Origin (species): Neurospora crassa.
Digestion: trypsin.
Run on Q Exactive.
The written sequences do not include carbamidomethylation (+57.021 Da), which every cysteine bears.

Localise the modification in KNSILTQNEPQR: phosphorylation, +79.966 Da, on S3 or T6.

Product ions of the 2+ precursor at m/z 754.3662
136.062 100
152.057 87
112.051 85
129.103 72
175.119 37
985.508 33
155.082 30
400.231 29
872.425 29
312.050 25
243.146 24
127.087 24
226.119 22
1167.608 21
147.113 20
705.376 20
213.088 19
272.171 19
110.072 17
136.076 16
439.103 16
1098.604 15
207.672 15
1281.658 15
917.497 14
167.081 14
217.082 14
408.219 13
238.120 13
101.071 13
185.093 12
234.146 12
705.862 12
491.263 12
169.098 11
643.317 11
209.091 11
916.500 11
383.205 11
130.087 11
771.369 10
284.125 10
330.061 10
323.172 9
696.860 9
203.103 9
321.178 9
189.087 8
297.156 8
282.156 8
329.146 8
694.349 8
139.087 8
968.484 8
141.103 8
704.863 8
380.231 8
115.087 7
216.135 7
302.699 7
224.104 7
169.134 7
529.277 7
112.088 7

The answer is S3, corresponding to KNS(+79.97)ILTQNEPQR. y7 at 872.425 and y8 at 985.508: consistent with S3, not with T6.

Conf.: 0.99
Explained peaks: y1 at 175.119; y3 at 400.231; y4 at 529.277; y5 at 643.317; y6 at 771.369; y7 at 872.425; y8 at 985.508; b2 at 243.146; y3-NH3 at 383.205; y8-NH3 at 968.484; y10-H3PO4 at 1167.608; y11-H3PO4 at 1281.658; b2-NH3 at 226.119; precursor-H3PO4^2 at 705.376; Imm-Q at 101.071; Imm-R-NH3 at 112.088